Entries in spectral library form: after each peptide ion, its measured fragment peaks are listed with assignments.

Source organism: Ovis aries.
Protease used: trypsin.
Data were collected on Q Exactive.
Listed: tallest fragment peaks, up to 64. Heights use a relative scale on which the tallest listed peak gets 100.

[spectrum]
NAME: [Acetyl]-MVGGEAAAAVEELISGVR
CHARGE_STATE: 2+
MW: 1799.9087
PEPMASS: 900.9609
129.102:10 <int VG-CO>
136.075:25
147.112:17
157.097:6 <int VG>
159.091:10
169.133:7
175.119:37 <y1>
183.149:7
201.123:8 <int IS>
214.118:7 <int VGG>
217.132:6
228.134:6
229.118:6 <int VE>
243.133:7 <int EL>
244.092:23 <int GGE>
273.125:9 <b2>
274.103:8
288.203:9
315.131:9 <int GGEA>
330.147:20 <b3>
331.208:22 <y3>
343.160:22 <int VGGE>
353.216:6
385.255:18
387.166:12 <b4>
397.208:6
414.199:10
418.240:27 <y4>
456.293:9
516.211:36 <b5>
531.323:8 <y5>
544.222:7
587.160:6
587.249:46 <b6>
599.319:6 <y12-NH3++>
658.292:28 <b7>
659.280:7
671.378:9
729.327:28 <b8>
742.413:12
752.371:7
773.449:15 <y7>
776.611:7
776.829:8
778.807:49
780.788:24
781.781:15
793.852:9
794.831:84
796.811:48
800.354:10 <b9>
808.421:9
811.879:13
812.850:47
857.446:32
864.743:9
903.485:16
1001.561:61 <y9>
1072.605:100 <y10>
1083.604:11
1143.639:85 <y11>
1214.677:71 <y12>
1216.703:10
1285.706:33 <y13>
Confidence in the match: firm

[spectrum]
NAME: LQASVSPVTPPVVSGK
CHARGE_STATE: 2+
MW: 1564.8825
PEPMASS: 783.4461
110.071:15
120.081:12
129.103:20 <y1-H2O>
130.050:4
130.086:9 <y1-NH3>
131.118:14
133.043:4
136.076:10
141.102:2
147.077:5
147.113:12 <y1>
159.092:3
169.097:3
169.134:4 <int PV-CO>
175.119:17
183.148:3
186.123:2 <y2-H2O>
197.128:5 <int PV>
199.180:3
200.103:2 <int QA>
201.123:4 <int VT>
211.145:5
214.156:4 <a2>
225.124:6 <b2-NH3>
227.102:3
230.114:3
240.134:10 <int ASV-H2O>
242.149:31 <b2>
246.155:4
258.109:5
258.146:3 <int ASV>
261.160:5
291.167:4 <y3>
310.213:4
313.188:13 <b3>
323.172:4
327.165:3
353.299:3
354.885:3
355.197:4
365.186:3
382.211:11 <b4-H2O>
390.237:4 <y4>
393.250:5 <int PPVV>
405.198:4
437.208:3
464.252:3
494.299:3
555.318:4
584.242:3
612.274:3
642.373:12
662.327:3
683.410:100 <y7>
713.365:5
717.341:3
756.411:15
878.431:7
966.550:14
980.581:22 <y10>
1067.612:13 <y11>
1186.573:5
1290.624:5
1585.858:6
Confidence in the match: firm

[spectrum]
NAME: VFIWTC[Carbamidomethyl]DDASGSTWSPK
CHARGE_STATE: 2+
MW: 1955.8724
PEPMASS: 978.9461
136.076:29
138.055:7
141.102:17
147.113:30 <y1>
159.079:6
159.092:39 <imm W>
167.081:7 <int SP-H2O>
169.098:17
175.120:39
183.149:9
185.091:8 <int SP>
197.128:6
200.140:6
201.123:19
204.087:7
212.103:7
219.150:56 <a2>
226.119:8
227.101:6
229.118:7
240.134:6
241.081:6
243.133:7
244.091:9
244.166:39 <y2>
247.144:100 <b2>
258.107:9
261.157:8
272.175:17 <int IW-CO>
277.117:6
288.135:6 <int WT>
300.171:7 <int IW>
331.197:19 <y3>
339.203:6
348.195:9
360.228:8 <b3>
501.228:6
517.277:9 <y4>
552.252:7
618.324:11 <y5>
626.333:8
711.367:6
762.381:18 <y7>
849.414:14 <y8>
892.502:38
893.493:14
902.440:11 <y9-H2O>
920.442:34 <y9>
925.378:10
961.513:9
980.984:8
1005.586:10
1035.472:8 <y10>
1037.500:7
1093.611:43
1150.502:11 <y11>
1165.626:27
1166.598:10
1310.542:28 <y12>
1349.650:35
1350.637:14
1411.578:37 <y13>
1499.674:10
1597.660:13 <y14>
Confidence in the match: firm